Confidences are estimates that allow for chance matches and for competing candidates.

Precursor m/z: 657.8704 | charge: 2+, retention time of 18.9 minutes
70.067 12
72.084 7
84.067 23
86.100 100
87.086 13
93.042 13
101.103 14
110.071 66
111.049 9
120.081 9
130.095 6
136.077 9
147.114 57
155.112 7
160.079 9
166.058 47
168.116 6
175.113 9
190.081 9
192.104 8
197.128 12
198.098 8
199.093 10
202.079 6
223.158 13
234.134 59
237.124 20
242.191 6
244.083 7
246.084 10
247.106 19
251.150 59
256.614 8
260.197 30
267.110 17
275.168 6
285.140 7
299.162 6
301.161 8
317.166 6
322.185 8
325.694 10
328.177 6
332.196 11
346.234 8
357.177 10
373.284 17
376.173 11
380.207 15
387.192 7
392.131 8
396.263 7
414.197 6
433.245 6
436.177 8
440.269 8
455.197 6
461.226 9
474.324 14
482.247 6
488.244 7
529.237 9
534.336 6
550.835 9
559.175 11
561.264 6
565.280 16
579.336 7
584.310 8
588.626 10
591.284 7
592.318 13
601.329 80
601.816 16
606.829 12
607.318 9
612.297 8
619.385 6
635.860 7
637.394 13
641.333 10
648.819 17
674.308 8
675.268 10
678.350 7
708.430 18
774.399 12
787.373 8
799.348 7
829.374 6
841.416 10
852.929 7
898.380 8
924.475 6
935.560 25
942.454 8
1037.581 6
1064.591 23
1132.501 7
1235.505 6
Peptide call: IHENLAYTLLK, 99%
Formula: C61H99N15O17
Calculated monoisotopic mass: 1313.7343 Da
Matched intensity: 44%
Backbone bonds with an ion: 9 of 10
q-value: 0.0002
Source protein: Succinate--CoA ligase [ADP-forming] subunit beta, mitochondrial (LOC551958, A0A7M7R874)
Species: Apis mellifera
Specificity: one end was not made by the enzyme
Order taken from the database: N4-L5
Labelled peaks:
ion	m/z
y1+	147.114
y2+	260.197
y3+	373.284
y4+	474.324
y5+	637.394
y6+	708.430
y8+	935.560
y9+	1064.591
y10++	601.329
b2+	251.150
b5+	607.318
b6+	678.350
b7+	841.416
b8+	942.454
y2-H2O+	242.191
y5-H2O+	619.385
y10-H2O++	592.318
b8-H2O+	924.475
a1+	86.100
a2+	223.158
internal HE	267.110
internal ENL	357.177
H immonium	110.071
Y immonium	136.077

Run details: Source organism: Apis mellifera. Sample details: material: sperm; time: adult male, 2-3 weeks after emergence; method: MudPIT, strong cation exchange then C18, Agilent QTOF. The sample was digested using trypsin.